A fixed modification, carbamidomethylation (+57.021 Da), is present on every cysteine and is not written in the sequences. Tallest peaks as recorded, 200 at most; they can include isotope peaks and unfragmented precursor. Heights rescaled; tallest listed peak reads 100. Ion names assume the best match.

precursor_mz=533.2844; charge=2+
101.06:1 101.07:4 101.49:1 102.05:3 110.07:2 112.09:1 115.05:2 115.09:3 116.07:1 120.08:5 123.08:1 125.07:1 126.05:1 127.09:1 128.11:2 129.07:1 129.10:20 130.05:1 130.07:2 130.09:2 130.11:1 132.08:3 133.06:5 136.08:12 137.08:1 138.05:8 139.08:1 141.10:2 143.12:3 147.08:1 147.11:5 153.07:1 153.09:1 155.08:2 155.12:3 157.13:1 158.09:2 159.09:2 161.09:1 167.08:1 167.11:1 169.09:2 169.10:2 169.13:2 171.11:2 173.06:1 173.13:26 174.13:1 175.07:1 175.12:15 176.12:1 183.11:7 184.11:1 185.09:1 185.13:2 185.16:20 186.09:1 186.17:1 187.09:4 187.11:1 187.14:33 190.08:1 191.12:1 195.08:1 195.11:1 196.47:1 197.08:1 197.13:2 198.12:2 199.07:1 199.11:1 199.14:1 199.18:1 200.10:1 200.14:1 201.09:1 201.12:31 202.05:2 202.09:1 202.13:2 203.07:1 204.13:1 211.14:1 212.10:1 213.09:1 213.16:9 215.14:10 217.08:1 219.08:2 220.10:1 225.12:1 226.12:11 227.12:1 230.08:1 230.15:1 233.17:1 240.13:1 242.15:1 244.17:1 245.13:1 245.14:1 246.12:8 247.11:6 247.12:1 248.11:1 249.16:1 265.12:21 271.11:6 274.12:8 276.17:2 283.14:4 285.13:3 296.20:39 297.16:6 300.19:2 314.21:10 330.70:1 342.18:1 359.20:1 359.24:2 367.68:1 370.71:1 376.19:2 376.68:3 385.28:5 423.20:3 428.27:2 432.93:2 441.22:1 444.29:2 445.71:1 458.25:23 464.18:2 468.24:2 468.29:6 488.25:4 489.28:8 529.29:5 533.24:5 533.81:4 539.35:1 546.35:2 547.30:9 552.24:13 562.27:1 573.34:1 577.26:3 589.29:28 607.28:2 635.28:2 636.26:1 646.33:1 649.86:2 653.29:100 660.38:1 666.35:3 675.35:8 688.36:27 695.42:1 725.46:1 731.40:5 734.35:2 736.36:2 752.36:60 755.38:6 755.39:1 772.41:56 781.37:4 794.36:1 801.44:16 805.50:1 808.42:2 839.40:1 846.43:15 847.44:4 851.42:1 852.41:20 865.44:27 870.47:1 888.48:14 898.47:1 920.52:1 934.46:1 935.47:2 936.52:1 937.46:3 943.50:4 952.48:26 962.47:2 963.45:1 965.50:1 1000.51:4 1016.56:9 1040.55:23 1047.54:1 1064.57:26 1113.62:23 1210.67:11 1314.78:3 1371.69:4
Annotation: y1 175.12, y2 276.17, y3 423.20, y4 552.24, y5 653.29, y6 752.36, y6²⁺ 376.68, y7 865.44, y8 952.48, b2 201.12, b3 314.21, y1-NH3 158.09, y3-CH4SO 359.20, y4-CH4SO 488.25, y5-CH4SO 589.29, y5-H2O 635.28, y5-NH3 636.26, y6-CH4SO 688.36, y6-H2O 734.35, y6-H2O²⁺ 367.68, y7-CH4SO 801.44, y8-CH4SO 888.48, y8-H2O 934.46, b2-H2O 183.11, b3-H2O 296.20, a2 173.13, internal SLV 300.19, imm(E) 102.05, imm(R-NH3) 112.09, a2+i 174.13, y1+i 176.12, b2+i 202.13
Likeliest peptide: LSLVTEM[+15.9949]TR, 99%
Modified residues: oxidation on M7 | Chemical formula: C44H80N12O16S | Theoretical neutral mass: 1064.5536 Da | Explained intensity: 42% | Bonds covered: 8 of 8 | Precursor neutral mass: 1064.554 Da | Order taken from the database: none

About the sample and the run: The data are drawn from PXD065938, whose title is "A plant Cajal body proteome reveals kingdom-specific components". The specimen is from Nicotiana benthamiana. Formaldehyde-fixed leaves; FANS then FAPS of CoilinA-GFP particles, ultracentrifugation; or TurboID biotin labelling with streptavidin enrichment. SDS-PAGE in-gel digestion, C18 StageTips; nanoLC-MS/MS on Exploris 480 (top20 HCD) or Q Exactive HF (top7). Recorded for this sample: material: leaf nuclear fractions and isolated Cajal bodies; extract: fluorescence-activated sorted nuclei and particles, crosslink reversed; method: label-free, Orbitrap Exploris 480, top20 HCD; pooled peak list. The protease used was trypsin. Fragments with a clear isotope pattern were recalculated as singly charged ions.